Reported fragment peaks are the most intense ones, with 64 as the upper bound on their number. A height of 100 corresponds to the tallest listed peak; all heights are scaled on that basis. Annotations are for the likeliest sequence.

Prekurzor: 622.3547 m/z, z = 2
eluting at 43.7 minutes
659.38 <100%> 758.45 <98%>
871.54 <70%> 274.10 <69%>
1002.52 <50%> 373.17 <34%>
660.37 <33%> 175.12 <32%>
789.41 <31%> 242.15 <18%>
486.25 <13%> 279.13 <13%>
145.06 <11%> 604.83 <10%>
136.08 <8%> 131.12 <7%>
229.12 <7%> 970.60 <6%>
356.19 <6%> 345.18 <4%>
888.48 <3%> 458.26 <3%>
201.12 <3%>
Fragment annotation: nothing assigned
Potential peptides: no reliable match
Observed mass: 1242.695 Da

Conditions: Cleaved with trypsin. Recorded on Q Exactive.